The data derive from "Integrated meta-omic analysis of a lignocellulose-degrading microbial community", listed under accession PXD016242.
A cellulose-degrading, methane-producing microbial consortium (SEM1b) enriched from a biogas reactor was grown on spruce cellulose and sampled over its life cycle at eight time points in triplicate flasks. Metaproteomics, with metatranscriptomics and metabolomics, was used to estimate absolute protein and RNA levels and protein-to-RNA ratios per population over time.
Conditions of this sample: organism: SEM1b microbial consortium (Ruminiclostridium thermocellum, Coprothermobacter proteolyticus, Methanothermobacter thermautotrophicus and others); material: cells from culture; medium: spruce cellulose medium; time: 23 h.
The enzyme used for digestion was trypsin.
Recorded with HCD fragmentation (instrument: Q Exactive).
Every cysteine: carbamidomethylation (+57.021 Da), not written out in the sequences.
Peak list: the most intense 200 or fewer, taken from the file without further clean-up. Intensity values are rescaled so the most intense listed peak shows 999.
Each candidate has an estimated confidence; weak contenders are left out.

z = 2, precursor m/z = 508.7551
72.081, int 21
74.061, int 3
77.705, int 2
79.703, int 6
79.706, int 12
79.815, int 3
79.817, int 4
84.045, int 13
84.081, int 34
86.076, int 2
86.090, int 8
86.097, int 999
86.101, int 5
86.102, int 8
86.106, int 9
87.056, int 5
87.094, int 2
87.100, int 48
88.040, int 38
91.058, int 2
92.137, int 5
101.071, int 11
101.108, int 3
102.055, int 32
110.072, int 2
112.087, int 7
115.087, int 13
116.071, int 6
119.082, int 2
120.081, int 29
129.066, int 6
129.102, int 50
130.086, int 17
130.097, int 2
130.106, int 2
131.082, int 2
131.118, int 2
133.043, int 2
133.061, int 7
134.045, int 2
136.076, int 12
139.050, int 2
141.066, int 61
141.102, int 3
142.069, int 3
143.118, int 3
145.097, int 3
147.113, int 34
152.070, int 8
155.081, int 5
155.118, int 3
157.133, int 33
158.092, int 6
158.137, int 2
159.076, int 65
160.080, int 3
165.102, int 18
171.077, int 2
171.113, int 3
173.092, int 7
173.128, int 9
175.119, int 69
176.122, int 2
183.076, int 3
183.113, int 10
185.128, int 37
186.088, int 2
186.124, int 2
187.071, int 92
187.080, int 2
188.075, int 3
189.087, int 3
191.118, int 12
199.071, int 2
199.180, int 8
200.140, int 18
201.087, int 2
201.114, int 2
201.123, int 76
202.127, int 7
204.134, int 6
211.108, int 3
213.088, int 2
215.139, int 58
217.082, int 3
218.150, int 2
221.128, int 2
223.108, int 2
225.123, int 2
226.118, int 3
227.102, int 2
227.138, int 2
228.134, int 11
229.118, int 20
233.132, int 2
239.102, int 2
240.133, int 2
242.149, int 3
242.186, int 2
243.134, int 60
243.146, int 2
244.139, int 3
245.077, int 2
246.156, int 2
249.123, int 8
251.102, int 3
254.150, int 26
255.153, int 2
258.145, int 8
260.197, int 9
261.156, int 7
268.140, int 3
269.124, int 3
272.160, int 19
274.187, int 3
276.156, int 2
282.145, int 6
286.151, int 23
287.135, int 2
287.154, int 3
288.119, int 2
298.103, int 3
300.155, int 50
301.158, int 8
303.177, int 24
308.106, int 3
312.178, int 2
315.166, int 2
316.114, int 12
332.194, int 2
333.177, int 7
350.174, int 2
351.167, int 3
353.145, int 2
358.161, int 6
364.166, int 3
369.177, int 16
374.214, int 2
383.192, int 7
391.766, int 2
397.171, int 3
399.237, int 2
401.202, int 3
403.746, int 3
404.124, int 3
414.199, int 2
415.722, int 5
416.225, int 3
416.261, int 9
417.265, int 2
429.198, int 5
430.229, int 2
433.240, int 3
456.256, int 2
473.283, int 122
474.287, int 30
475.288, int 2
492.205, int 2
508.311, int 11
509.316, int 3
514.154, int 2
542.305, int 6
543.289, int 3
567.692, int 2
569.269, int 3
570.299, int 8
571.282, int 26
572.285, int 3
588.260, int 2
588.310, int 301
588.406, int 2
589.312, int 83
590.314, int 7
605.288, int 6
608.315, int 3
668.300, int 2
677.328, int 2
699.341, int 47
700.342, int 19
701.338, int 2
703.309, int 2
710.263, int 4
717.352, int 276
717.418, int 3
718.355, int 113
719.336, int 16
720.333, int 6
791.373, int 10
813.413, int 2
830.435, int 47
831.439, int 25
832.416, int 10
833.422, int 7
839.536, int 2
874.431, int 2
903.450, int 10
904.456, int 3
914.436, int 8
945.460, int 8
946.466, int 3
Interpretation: ADIEN(+0.98)GIQR
Chance of being right: 99%
Elemental formula: C41H69N13O17
Calculated monoisotopic mass: 1015.4934 Da
Mass error: +2.2 ppm
Share of listed intensity explained: 75%
Bond coverage: 8 of 8
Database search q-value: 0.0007
Neutral mass: 1015.496 Da
Peak labels:
mz,ion
175.119,y1 +R
303.177,y2 +Q
416.261,y3 +I
473.283,y4 +G
588.310,y5 +N(+0.98)
717.352,y6 +E
830.435,y7 +I
415.722,y7++
945.460,y8 +D
187.071,b2 +AD
300.155,b3 +I
429.198,b4 +E
158.092,y1-NH3
286.151,y2-NH3
399.237,y3-NH3
456.256,y4-NH3
571.282,y5-NH3
699.341,y6-H2O
350.174,y6-H2O++
813.413,y7-NH3
282.145,b3-H2O
159.076,a2
272.160,a3
401.202,a4
143.118,internal-GI-CO
171.113,internal-GI
201.123,internal-DI-CO
215.139,internal-IE-CO
217.082,internal-EN(+0.98)-CO
225.123,internal-IE-H2O
229.118,internal-DI
242.149,internal-IQ
243.134,internal-IE
245.077,internal-EN(+0.98)
358.161,internal-DIE
414.199,internal-N(+0.98)GIQ
84.045,immonium E-H2O
86.097,immonium L/I
88.040,immonium D
101.071,immonium Q
102.055,immonium E
112.087,immonium R-NH3
160.080,a2 iso1
176.122,y1 iso1
188.075,b2 iso1
202.127,internal-DI-CO iso1
244.139,internal-IE iso1
287.154,y2-NH3 iso1
301.158,b3 iso1
416.225,y7++ iso1
417.265,y3 iso1
474.287,y4 iso1
475.288,y4 iso2
572.285,y5-NH3 iso1
589.312,y5 iso1
590.314,y5 iso2
700.342,y6-H2O iso1
718.355,y6 iso1
831.439,y7 iso1
946.466,y8 iso1